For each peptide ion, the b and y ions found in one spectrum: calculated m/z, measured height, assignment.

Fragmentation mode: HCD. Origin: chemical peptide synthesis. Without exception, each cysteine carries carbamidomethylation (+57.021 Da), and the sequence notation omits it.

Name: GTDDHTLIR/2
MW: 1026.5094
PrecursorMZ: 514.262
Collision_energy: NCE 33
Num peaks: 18
159.076 190 b2
175.119 509 y1
274.103 30 b3
288.203 180 y2
320.200 380 y5^2
377.714 320 y6^2
389.130 40 b4
401.287 330 y3
435.227 380 y7^2
485.751 300 y8^2
502.335 999 y4
526.189 150 b5
627.237 100 b6
639.394 589 y5
740.321 90 b7
754.421 300 y6
853.405 40 b8
869.448 450 y7

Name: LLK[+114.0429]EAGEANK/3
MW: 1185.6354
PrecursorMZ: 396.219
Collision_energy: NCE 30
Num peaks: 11
147.113 500 y1
227.175 320 b2
261.156 460 y2
332.193 699 y3
461.235 210 y4
469.313 100 b3
480.741 380 y8^2
518.257 999 y5
589.294 719 y6
718.337 609 y7
960.474 100 y8

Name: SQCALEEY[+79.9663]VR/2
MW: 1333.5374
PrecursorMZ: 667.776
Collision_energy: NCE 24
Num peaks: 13
175.119 150 y1
216.098 809 b2
274.187 80 y2
376.129 430 b3
447.166 290 b4
517.217 210 y3
560.231 999 y8^2
646.260 470 y4
689.292 110 b6
775.302 639 y5
888.386 799 y6
959.423 659 y7
1119.454 919 y8

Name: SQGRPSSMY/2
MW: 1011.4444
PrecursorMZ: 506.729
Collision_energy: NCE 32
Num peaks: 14
182.081 619 y1
216.098 180 b2
273.119 20 b3
313.122 90 y2
350.672 40 b7^2
416.193 50 b8^2
429.220 150 b4
584.238 70 y5
613.305 90 b6
700.337 579 b7
740.340 20 y6
797.361 999 y7
831.378 440 b8
925.420 20 y8

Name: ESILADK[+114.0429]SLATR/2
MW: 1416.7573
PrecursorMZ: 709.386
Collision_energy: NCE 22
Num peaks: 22
217.082 80 b2
276.167 190 y2
330.166 410 b3
347.204 290 y3
443.250 230 b4
460.288 80 y4
488.265 90 y8^2
514.287 120 b5
544.807 400 y9^2
547.320 260 y5
601.349 250 y10^2
629.314 70 b6
644.865 90 y11^2
789.458 210 y6
871.452 110 b7
904.485 609 y7
958.484 70 b8
975.522 999 y8
1071.568 130 b9
1088.606 470 y9
1142.605 90 b10
1243.653 60 b11

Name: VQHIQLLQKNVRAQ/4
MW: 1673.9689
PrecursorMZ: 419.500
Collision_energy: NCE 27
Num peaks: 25
147.076 138 y1
218.114 69 y2
228.134 34 b2
239.145 69 y6^3
303.672 138 b5^2
358.214 310 y6^2
360.214 103 b6^2
363.557 34 b9^3
365.193 482 b3
374.215 241 y3
422.243 172 y7^2
473.283 482 y4
478.277 172 b4
478.785 413 y8^2
483.288 551 y12^3
525.974 413 y13^3
535.327 896 y9^2
587.326 999 y5
599.357 413 y10^2
606.336 172 b5
655.899 551 y11^2
715.421 517 y6
719.420 172 b6
832.504 69 b7
843.480 276 y7

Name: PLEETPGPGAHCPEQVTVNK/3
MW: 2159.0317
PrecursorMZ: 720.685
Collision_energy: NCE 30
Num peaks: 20
147.113 70 y1
211.144 470 b2
261.156 350 y2
340.187 250 b3
360.224 70 y3
461.272 200 y4
469.229 230 b4
570.277 200 b5
606.296 50 y10^2
623.780 60 b12^2
718.851 70 y13^2
747.362 150 y14^2
795.888 999 y15^2
800.857 50 b15^2
846.412 170 y16^2
910.933 50 y17^2
914.494 390 y8
975.455 330 y18^2
1031.997 190 y19^2
1074.525 70 y9

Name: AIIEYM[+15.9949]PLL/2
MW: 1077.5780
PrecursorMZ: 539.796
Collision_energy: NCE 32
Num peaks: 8
132.102 999 y1
185.128 669 b2
245.186 330 y2
342.239 539 y3
427.255 240 b4
590.318 290 b5
737.354 440 b6
947.491 240 b8

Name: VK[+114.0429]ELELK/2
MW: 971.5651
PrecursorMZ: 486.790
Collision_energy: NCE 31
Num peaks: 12
147.113 569 y1
260.197 659 y2
342.214 110 b2
389.239 200 y3
437.256 180 y6^2
471.256 110 b3
502.324 240 y4
584.340 120 b4
631.366 999 y5
713.383 230 b5
826.467 60 b6
873.504 609 y6